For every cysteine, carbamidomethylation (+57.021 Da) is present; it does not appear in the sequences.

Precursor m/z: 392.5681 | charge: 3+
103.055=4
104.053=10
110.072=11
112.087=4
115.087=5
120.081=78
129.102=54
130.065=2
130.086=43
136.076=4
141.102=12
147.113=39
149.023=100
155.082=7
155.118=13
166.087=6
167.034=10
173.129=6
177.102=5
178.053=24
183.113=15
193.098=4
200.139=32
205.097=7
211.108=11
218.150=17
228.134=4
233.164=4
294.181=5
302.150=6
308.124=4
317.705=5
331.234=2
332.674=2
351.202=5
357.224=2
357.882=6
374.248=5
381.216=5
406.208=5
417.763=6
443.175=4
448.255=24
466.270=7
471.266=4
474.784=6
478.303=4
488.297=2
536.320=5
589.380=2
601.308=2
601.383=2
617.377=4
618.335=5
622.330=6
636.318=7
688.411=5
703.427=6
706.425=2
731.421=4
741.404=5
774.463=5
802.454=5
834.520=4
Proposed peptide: NLNSLRFLAK
Confidence: confident, 99%
Modifications: none; Theoretical neutral mass: 1174.6822 Da; Species: Mus musculus
Fragment annotation: 112.087 [imm(R-NH3)], 120.081 [imm(F)], 129.102 [y1-H2O+], 130.086 [y1-NH3+], 147.113 [y1+], 200.139 [a2+], 211.108 [b2-NH3+], 218.150 [y2+], 228.134 [b2+], 317.705 [y5++], 331.234 [y3+], 357.224 [int(SLR)], 374.248 [y6++], 417.763 [y7++], 466.270 [y8-NH3++], 471.266 [b8-NH3++], 474.784 [y8++], 478.303 [y4+], 488.297 [int(RFLA)], 617.377 [y5-NH3+], 834.520 [y7+]

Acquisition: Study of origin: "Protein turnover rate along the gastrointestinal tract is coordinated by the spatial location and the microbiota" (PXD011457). The sample derives from Mus musculus. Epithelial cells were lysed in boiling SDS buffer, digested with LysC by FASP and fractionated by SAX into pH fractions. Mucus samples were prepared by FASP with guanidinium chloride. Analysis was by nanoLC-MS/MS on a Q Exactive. Experimental condition: fraction: SAX fraction pH 11. Fragmentation was done with HCD.